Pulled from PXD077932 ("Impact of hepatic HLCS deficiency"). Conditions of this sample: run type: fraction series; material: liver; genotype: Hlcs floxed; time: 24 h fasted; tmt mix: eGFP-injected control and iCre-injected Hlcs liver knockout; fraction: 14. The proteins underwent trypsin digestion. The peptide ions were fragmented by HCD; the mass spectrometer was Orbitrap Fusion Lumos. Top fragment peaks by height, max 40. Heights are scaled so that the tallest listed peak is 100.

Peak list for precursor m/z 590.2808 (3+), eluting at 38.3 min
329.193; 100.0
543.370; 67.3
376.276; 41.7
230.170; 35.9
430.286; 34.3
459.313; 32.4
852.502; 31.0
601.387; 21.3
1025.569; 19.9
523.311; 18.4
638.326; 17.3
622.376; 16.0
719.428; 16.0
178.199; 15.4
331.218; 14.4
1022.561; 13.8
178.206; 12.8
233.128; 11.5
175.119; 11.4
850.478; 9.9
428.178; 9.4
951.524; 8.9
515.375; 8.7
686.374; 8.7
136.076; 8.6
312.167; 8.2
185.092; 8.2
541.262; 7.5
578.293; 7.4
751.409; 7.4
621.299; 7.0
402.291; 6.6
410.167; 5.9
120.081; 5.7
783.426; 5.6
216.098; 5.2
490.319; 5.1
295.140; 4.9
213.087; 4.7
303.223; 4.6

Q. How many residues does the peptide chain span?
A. Length: 13 residues.

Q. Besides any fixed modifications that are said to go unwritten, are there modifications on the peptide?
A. Yes, it bears oxidation on M12 and a TMT 6/10/11-plex tag on K13.

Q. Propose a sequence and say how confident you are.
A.
1) DPSQIDSNEPYM[+15.9949]K[+229.1629] (firm)

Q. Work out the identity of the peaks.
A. y1 376.276; y2 523.311; y3 686.374; y4 783.426; b2 213.087; b4 428.178; b5 541.262; y2-CH4SO 459.313; y3-CH4SO 622.376; y4-CH4SO 719.428; b4-H2O 410.167; a2 185.092; immonium Y 136.076; tag ion 230.170

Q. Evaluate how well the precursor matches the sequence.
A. The error is +1.0 ppm relative to the theoretical m/z of 590.2802.

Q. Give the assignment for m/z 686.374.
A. m/z: 686.374 | Ion: y3 | Description: the last 3 residues (YMK), charge 1+

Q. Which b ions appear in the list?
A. b2, b4 and b5.